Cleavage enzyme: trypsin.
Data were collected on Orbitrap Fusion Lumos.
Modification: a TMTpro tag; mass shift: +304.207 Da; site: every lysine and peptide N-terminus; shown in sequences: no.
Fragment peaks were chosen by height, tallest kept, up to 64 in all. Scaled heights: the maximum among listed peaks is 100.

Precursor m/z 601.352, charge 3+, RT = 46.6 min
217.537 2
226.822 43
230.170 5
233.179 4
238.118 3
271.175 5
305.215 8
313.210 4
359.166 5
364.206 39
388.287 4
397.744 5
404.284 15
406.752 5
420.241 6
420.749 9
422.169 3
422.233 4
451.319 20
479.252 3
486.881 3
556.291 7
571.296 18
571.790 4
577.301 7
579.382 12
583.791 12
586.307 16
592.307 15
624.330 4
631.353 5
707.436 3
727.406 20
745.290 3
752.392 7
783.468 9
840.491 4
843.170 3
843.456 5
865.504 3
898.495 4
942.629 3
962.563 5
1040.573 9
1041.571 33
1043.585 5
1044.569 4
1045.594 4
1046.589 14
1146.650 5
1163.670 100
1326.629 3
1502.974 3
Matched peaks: y1 = 451.319, y2 = 579.382, y3 = 707.436, y5 = 865.504, y6 = 962.563, y9^2 = 631.353, b1 = 404.284, b2^2 = 271.175, b4 = 727.406, b4^2 = 364.206, b5 = 840.491, b5^2 = 420.749, tag ion = 305.215
Top hit: VHADIPSAQQK (99%)
PTMs: only the fixed ones
Molecular formula: C67[13C]14H134N18[15N]4O23
Calculated mass: 1801.0343 Da
Residues the ladder does not order: A3-D4, S7-A8